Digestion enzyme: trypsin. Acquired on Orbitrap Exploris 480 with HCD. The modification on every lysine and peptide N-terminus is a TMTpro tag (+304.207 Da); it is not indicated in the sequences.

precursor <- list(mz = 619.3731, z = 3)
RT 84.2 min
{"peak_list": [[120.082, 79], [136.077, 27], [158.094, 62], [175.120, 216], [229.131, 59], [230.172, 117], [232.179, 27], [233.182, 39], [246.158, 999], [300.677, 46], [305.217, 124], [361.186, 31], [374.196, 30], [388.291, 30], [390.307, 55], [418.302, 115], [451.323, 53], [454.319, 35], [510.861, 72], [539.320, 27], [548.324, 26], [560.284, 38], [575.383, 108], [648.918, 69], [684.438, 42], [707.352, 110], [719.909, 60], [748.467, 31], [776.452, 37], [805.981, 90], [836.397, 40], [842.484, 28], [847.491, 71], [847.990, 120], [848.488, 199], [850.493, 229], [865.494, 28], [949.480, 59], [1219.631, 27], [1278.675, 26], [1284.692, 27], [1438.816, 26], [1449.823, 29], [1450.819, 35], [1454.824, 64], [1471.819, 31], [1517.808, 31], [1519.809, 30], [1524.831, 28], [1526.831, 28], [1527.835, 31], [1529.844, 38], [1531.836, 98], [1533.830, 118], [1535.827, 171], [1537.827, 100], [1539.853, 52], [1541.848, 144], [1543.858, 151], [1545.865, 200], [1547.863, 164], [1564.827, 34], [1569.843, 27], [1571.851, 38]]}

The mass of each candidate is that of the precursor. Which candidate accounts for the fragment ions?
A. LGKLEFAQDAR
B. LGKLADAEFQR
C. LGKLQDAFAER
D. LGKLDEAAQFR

Result: A, LGKLEFAQDAR. The b and y ion matches total 17 for A, 8 for B, 8 for C and 9 for D.

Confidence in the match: 99%
Fragment assignments:
- y2, 246.158
- y1, 175.120
- tag ion, 305.217
- b1, 418.302
- y6, 707.352
- b5^2+, 575.383
- b9^2+, 805.981
- Imm-F, 120.082
- b4^2+, 510.861
- b6^2+, 648.918
- y1-17, 158.094
- y10^2+, 719.909
- y2-17, 229.131
- y8, 949.480
- a1, 390.307
- b7^2+, 684.438
- y7, 836.397
- y5, 560.284
- b3^2+, 454.319
- y3, 361.186
- b8^2+, 748.467
- y10, 1438.816